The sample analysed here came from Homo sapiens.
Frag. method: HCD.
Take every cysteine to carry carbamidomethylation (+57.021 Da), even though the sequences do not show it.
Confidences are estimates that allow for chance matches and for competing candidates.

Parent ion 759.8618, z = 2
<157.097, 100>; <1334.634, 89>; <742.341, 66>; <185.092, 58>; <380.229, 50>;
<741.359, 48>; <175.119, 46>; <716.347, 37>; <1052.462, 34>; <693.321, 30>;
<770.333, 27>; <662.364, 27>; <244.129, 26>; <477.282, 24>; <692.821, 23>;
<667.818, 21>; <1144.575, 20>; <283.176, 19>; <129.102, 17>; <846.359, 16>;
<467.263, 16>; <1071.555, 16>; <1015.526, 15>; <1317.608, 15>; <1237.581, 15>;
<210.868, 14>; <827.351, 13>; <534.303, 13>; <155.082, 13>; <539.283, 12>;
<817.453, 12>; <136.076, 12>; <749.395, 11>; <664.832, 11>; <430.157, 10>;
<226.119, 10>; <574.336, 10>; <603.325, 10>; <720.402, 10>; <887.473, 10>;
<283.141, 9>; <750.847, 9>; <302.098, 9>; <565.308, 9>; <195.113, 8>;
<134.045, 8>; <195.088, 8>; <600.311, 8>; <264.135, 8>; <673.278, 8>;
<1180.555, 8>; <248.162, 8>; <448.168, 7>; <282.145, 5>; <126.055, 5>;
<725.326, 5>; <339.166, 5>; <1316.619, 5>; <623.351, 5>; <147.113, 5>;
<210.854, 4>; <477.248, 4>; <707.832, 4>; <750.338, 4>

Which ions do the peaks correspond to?
a2 at 157.097, y13 at 1334.634, b2 at 185.092, PPGK internal at 380.229, y14^2 at 716.347, y10 at 1052.462, y7 at 770.333, PPGKP internal at 477.282, y13^2 at 667.818, PGK internal at 283.176, b5 at 467.263, b11 at 1071.555, y13-17 at 1317.608, y12 at 1237.581, y8 at 827.351, PG internal at 155.082, b8 at 749.395, b13^2 at 664.832, y4-18 at 430.157, PQ internal at 226.119, PQG internal at 283.141, y3-18 at 302.098, PGKPQG internal at 565.308, PP internal at 195.113, y1 at 134.045, b12^2 at 600.311, b3-18 at 264.135, y6 at 673.278, y11 at 1180.555, y4 at 448.168, b3 at 282.145, b4 at 339.166, y13-18 at 1316.619, PQGPP internal at 477.248, y14-17^2 at 707.832

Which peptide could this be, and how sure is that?
1. SPPGKPQGPPQQEGN(deam)	confident

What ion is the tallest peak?
For m/z 157.097, the assignment is a2: the first 2 residues (SP), charge 1+, minus CO.

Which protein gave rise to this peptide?
Basic salivary proline-rich protein 2 (PRB2, P02812), residues 361 to 375 (other genes whose proteins hold it: 2).